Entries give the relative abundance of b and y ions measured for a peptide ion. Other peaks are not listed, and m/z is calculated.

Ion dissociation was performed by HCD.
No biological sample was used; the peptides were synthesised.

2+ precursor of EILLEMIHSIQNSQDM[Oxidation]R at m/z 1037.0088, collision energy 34
175.119 601 y1
243.134 999 b2
322.154 476 y2
356.218 782 b3
469.302 140 b4
598.345 364 b5
729.385 316 b6
766.315 78 y6
1007.457 103 y8
1066.560 115 b9
1094.490 260 y9
1231.548 337 y10
1344.632 111 y11

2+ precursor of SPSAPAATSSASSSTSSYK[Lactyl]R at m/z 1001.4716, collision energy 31
175.119 82 y1
185.092 274 b2
272.124 201 b3
343.161 436 b4
375.235 87 y2
440.214 64 b5
511.251 168 b6
538.298 145 y3
582.288 257 b7
625.330 96 y4
660.307 88 y12++
683.336 239 b8
770.368 24 b9
813.410 110 y6
830.395 999 y16++
857.400 20 b10
865.913 45 y17++
900.442 95 y7
909.429 44 y18++
928.437 11 b11
957.956 88 y19++
987.474 317 y8
1074.506 296 y9
1102.501 43 b13
1145.543 362 y10
1232.575 366 y11
1319.607 776 y12
1420.655 617 y13
1491.692 262 y14
1562.729 170 y15
1659.782 852 y16
1730.819 29 y17
1817.851 16 y18

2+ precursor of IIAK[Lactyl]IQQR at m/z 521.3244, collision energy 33
175.119 120 y1
227.175 143 b2
298.213 21 b3
303.178 43 y2
372.722 23 y5++
408.240 57 y6++
431.236 112 y3
464.782 8 y7++
498.329 14 b4
544.320 241 y4
744.436 184 y5
815.473 999 y6
928.557 120 y7

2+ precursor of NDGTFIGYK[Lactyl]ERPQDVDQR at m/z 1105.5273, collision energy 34
175.119 119 y1
287.099 21 b3
303.178 999 y2
388.146 52 b4
517.273 163 y4
632.300 21 y5
781.882 23 y12++
857.411 110 y7
990.992 343 y16++
1013.512 22 y8
1353.643 29 b11
1693.782 114 b14
1907.877 245 b16

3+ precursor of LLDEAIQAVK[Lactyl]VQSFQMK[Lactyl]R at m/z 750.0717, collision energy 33
175.119 492 y1
227.175 246 b2
342.202 130 b3
375.235 165 y2
391.205 47 y5++
471.245 63 b4
506.276 291 y3
542.282 272 b5
634.334 348 y4
655.366 127 b6
781.403 417 y5
783.425 121 b7
854.462 192 b8
868.435 969 y6
953.530 202 b9
996.493 999 y7
1095.562 805 y8
1295.678 380 y9
1394.746 90 y10
1465.783 111 y11
1593.842 59 y12

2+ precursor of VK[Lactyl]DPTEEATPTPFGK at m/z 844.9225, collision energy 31
147.113 122 y1
204.134 130 y2
300.192 834 b2
351.203 38 y3
374.205 19 y7++
415.219 999 b3
448.255 624 y4
471.724 16 b8++
522.248 4 b9++
549.303 34 y5
613.319 36 b5
621.298 12 b11++
637.817 90 y12++
646.356 649 y6
695.330 27 y13++
742.362 37 b6
747.404 197 y7
795.388 11 y14++
818.441 168 y8
871.404 44 b7
942.441 33 b8
947.483 204 y9
1043.489 11 b9
1076.526 139 y10
1140.542 3 b10
1177.573 138 y11
1241.590 18 b11
1274.626 813 y12
1389.653 434 y13
1542.732 2 b14

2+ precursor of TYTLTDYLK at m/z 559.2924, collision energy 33
147.113 147 y1
260.197 130 y2
265.118 280 b2
366.166 63 b3
423.260 220 y3
479.250 3 b4
538.287 113 y4
639.335 374 y5
752.419 290 y6
853.467 999 y7
1016.530 53 y8

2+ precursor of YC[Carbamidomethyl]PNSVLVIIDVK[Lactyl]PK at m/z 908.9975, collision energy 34
147.113 317 y1
244.166 999 y2
444.282 232 y3
543.350 171 y4
658.377 192 y5
771.461 282 y6
835.945 310 b14++
884.545 394 y7
983.614 270 y8
1096.698 379 y9
1282.798 100 y11
1493.894 310 y13

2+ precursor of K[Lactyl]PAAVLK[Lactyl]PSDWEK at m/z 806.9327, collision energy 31
147.113 257 y1
276.155 107 y2
298.176 293 b2
369.213 700 b3
381.177 6 y6++
440.250 382 b4
462.235 231 y3
475.289 7 b8++
481.235 57 y7++
539.319 371 b5
576.319 15 b10++
577.262 46 y4
652.403 285 b6
669.359 37 b11++
706.875 128 y12++
761.346 999 y6
852.519 302 b7
949.572 4 b8
961.463 426 y7
1074.547 364 y8
1151.631 12 b10
1173.615 229 y9
1244.652 201 y10
1315.689 168 y11
1337.710 30 b11
1412.742 150 y12
1466.753 22 b12